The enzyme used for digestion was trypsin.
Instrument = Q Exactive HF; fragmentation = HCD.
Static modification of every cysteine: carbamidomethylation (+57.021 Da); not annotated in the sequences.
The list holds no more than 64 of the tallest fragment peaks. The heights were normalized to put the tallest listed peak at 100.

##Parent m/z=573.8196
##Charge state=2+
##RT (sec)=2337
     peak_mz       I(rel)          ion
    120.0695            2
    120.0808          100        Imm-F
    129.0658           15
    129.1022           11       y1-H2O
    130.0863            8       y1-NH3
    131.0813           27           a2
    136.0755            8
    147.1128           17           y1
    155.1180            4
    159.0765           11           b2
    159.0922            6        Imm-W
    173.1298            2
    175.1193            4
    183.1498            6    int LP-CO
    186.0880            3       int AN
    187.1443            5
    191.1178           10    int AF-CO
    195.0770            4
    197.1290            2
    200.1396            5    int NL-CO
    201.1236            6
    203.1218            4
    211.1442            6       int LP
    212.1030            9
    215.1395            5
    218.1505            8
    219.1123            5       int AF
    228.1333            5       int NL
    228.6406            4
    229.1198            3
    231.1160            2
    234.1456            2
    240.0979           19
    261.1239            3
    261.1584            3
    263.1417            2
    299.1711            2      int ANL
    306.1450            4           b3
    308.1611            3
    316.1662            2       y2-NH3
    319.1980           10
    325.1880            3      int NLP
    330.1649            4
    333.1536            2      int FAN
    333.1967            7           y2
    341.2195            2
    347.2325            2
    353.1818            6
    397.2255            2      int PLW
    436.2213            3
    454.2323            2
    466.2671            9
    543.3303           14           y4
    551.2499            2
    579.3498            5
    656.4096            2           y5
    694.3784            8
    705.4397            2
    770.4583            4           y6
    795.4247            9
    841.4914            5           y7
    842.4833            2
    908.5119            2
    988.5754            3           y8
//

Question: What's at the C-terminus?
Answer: Lysine [K].

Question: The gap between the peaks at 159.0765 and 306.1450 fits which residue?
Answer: The residue mass of phenylalanine (F) is 147.0684, which matches the gap of 147.0685.

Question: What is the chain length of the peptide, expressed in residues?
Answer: A total of 10 residues.

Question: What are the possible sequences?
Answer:
  SAFANLPLWK	high, 99%